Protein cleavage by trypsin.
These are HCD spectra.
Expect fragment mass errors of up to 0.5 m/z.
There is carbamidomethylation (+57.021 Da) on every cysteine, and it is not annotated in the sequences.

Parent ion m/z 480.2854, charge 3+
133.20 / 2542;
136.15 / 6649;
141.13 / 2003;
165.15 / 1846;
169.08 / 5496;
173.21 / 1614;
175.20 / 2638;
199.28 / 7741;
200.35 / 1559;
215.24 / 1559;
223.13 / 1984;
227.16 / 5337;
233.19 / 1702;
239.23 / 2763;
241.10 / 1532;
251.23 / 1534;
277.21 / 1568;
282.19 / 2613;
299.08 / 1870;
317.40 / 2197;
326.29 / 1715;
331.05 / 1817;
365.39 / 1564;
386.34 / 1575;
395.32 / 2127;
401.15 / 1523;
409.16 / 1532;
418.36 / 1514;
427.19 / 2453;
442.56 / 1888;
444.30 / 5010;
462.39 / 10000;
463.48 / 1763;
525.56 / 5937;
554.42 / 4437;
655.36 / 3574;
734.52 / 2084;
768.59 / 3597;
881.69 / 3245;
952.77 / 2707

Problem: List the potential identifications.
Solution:
1. LLYPALLTHIER - firm

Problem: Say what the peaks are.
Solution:
a2 199.28
Y immonium 136.15
y9++ 525.56
b2 227.16
y4 554.42
y6 768.59
y5 655.36
y7 881.69
y8 952.77
y1 175.20

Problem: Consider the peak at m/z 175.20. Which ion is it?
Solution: mz=175.20; ion=y1; description=the last residue (R), charge 1+

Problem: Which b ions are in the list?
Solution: b2.

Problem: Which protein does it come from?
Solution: Uncharacterized protein (DR_1116, Q9RVB3), residues 200 to 211.

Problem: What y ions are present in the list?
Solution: y1, y4, y5, y6, y7, y8 and y9.